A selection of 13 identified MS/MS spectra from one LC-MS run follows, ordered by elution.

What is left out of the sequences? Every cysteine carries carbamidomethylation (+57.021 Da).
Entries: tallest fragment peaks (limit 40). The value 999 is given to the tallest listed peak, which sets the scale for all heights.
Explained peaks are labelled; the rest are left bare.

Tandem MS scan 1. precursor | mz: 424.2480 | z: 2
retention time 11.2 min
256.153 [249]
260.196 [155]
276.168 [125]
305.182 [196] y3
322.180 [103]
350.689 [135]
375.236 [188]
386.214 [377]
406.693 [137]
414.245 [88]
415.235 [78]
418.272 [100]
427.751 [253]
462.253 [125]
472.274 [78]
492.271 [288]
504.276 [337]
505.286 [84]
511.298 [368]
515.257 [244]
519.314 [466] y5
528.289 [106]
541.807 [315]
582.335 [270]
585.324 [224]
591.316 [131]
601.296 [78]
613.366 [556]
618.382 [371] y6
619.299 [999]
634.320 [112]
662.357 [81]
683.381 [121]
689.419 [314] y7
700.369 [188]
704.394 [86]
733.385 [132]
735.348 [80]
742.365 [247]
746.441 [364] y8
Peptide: TGAVTLSAK
P(correct): 99%
PTMs: none
Matched intensity: 19%
Measured neutral mass: 846.481 Da

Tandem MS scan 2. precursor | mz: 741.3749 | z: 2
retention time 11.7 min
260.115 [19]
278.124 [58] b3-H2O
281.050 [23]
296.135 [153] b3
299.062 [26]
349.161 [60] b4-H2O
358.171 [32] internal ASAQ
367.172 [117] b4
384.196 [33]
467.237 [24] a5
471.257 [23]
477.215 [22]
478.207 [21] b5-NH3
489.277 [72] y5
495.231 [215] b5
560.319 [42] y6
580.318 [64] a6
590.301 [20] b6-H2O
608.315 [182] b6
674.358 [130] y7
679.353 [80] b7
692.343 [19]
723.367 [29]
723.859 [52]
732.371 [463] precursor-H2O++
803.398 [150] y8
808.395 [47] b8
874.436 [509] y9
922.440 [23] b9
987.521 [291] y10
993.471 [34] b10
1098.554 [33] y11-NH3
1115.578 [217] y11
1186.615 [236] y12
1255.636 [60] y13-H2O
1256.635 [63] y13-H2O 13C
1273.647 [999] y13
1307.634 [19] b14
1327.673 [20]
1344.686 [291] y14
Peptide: HASAQIAENAGSVAR
P(correct): 99%
PTMs: none
Matched intensity: 95%
Measured neutral mass: 1480.735 Da

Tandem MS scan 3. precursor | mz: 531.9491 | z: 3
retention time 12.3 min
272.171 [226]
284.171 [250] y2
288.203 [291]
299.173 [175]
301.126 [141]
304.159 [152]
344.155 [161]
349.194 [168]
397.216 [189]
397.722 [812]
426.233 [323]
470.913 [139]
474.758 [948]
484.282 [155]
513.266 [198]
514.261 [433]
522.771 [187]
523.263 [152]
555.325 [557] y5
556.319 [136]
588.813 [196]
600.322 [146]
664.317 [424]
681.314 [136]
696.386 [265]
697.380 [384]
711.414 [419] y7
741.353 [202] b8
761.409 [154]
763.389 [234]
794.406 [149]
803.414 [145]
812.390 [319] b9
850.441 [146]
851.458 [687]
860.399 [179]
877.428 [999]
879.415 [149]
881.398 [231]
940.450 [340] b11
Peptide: SSIGHTSAAAGVASIHK
P(correct): 90%
PTMs: none
Matched intensity: 18%
Measured neutral mass: 1592.825 Da

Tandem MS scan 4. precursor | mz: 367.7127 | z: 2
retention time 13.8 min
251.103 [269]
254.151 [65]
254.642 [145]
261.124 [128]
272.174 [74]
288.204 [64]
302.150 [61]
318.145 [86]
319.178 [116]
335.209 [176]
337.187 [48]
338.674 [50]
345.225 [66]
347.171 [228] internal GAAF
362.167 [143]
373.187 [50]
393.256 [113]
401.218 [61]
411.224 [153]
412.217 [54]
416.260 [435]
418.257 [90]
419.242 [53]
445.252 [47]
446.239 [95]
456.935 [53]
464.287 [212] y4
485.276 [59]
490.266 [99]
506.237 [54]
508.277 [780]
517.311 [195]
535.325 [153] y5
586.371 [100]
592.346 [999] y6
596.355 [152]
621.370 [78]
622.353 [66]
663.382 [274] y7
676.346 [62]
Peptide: AAGAAFVK
P(correct): 99%
PTMs: none
Matched intensity: 30%
Measured neutral mass: 733.411 Da

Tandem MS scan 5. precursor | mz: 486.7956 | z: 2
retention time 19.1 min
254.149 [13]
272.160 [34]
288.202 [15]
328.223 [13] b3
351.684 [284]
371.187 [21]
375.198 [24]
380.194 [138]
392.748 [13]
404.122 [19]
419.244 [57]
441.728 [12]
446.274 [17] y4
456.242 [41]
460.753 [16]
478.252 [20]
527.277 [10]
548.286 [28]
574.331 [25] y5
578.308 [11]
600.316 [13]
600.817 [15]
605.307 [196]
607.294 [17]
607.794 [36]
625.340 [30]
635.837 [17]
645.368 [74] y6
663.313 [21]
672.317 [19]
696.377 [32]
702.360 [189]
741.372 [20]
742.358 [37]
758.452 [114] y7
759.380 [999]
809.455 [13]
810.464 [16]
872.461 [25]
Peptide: TLLAQSLAR
P(correct): 90%
PTMs: none
Matched intensity: 9%
Measured neutral mass: 971.577 Da
Probably mixed in: TLGPGEMLR/2 at m/z 487.26, with 272.160 [b3]; 288.202 [y2]; 419.244 [y3]; 548.286 [y4]; 605.307 [y5]; 702.360 [y6]; 759.380 [y7]; 872.461 [y8]

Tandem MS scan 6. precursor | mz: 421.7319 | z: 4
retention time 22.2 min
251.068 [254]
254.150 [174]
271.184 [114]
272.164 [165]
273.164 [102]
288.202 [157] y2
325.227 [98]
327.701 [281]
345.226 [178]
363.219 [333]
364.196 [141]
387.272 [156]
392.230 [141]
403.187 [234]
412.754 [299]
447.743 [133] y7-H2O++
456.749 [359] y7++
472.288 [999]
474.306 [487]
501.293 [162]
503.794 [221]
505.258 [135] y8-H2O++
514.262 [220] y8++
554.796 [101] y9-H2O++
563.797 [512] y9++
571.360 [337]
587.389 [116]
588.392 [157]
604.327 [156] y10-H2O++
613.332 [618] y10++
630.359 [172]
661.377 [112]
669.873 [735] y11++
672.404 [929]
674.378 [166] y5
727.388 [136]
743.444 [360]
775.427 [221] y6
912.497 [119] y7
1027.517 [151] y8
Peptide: LTMLVVDHTEEKLR
P(correct): 99%
PTMs: none
Matched intensity: 36%
Measured neutral mass: 1682.898 Da

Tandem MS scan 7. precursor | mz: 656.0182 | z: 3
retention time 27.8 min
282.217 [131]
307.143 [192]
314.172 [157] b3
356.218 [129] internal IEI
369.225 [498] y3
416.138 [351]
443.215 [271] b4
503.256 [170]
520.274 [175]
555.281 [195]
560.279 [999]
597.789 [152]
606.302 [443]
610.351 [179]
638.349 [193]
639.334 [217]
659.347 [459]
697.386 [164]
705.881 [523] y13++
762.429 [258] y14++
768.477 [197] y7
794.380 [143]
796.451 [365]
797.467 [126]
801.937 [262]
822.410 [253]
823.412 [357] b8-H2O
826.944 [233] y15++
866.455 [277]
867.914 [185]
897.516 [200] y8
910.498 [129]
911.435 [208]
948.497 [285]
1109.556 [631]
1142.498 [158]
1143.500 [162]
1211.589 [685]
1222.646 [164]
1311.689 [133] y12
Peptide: AEIEIVGEEVEGTLKPPR
P(correct): 90%
PTMs: none
Matched intensity: 27%
Measured neutral mass: 1965.033 Da
Probably mixed in: NAHSATTWSGQYVGGAEAR/3 at m/z 654.97, with 503.256 [y5]; 560.279 [y6]; 659.347 [y7]; 822.410 [y8]

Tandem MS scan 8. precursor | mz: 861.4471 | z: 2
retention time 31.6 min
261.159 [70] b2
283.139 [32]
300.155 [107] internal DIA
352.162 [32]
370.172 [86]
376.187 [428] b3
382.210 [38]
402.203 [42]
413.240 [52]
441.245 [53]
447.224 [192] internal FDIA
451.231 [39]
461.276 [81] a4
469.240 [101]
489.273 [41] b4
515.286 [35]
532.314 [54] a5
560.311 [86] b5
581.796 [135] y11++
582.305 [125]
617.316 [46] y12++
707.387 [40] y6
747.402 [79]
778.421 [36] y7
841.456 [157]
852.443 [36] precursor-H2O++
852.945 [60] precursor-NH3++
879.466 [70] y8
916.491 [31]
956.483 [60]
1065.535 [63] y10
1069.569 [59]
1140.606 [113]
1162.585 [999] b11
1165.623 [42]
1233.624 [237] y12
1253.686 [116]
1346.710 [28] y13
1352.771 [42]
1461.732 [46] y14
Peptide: LFDIAPGETAFSLNAR
P(correct): 99%
PTMs: none
Matched intensity: 68%
Measured neutral mass: 1720.880 Da

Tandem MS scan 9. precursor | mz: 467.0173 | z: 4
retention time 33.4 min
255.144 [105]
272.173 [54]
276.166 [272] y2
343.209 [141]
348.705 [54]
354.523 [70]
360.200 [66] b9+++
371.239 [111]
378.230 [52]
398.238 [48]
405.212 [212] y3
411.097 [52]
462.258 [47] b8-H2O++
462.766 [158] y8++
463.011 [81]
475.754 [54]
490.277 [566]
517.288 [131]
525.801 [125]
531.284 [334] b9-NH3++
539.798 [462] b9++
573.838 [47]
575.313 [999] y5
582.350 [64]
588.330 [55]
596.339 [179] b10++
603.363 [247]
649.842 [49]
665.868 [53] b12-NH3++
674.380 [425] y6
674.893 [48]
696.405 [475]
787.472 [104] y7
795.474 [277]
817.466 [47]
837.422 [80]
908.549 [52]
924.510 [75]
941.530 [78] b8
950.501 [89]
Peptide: KLDKDDLLHLVGLETR
P(correct): 90%
PTMs: none
Matched intensity: 51%
Measured neutral mass: 1864.040 Da

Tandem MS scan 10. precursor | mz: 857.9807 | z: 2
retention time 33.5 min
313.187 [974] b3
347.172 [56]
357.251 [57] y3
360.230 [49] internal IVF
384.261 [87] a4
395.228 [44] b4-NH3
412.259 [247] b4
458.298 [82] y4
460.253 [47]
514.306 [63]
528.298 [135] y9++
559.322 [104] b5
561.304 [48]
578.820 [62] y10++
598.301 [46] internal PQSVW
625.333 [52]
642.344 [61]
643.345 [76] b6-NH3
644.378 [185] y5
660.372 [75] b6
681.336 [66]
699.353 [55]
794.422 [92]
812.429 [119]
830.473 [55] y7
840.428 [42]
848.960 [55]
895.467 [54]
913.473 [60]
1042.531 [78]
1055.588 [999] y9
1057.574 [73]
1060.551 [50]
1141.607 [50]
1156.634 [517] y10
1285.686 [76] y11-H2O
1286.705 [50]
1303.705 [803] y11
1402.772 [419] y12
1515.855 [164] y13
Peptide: AQIVFTPQSVWTLPK
P(correct): 99%
PTMs: none
Matched intensity: 82%
Measured neutral mass: 1713.947 Da

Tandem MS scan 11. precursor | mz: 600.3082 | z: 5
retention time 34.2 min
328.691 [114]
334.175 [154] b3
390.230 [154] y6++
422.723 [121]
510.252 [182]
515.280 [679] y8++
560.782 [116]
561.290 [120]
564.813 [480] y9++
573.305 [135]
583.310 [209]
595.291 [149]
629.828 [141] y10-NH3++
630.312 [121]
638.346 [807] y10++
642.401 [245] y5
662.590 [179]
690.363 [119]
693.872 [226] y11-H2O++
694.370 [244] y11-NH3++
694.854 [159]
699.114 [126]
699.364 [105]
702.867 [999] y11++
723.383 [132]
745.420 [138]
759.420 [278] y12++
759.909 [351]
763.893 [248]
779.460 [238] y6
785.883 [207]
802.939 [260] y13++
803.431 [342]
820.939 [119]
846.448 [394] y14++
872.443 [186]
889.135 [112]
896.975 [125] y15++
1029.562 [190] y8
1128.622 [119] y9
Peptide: SVFPIRDFNETSSLEFVSYHLERPK
P(correct): 90%
PTMs: none
Matched intensity: 60%
Measured neutral mass: 2996.505 Da

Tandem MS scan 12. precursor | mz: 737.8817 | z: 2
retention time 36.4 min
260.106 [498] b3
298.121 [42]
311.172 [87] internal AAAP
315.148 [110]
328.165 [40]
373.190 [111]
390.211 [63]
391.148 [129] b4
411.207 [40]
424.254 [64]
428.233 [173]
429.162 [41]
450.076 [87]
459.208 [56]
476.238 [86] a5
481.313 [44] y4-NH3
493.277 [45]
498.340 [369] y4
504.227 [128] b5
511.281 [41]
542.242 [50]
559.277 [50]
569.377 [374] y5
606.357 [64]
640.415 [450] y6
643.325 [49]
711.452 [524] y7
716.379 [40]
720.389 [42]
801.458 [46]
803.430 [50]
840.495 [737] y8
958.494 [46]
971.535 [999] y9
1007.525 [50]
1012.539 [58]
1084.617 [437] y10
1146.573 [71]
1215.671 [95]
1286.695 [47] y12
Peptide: GMAMLMEAAAPLIR
P(correct): 99%
PTMs: none
Matched intensity: 75%
Measured neutral mass: 1473.749 Da

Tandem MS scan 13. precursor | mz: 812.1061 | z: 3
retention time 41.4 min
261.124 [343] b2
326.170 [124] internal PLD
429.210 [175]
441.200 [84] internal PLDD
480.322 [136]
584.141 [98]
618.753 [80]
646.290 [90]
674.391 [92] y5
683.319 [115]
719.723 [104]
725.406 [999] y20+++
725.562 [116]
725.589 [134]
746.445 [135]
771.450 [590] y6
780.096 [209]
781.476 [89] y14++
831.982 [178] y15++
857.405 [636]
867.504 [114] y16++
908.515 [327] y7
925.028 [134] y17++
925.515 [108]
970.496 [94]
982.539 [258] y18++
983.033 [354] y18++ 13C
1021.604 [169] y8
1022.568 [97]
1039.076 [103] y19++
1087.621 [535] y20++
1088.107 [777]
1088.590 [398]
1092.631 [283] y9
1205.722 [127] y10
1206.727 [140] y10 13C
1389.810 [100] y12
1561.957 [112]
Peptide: PYPLDDATATALIALHPWVLTR
P(correct): 99%
PTMs: none
Matched intensity: 59%
Measured neutral mass: 2433.296 Da

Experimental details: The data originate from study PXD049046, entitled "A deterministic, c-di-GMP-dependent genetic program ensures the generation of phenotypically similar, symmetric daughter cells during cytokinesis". The sample material stems from Myxococcus xanthus. Protease: trypsin. These are HCD spectra acquired on Orbitrap Exploris 480.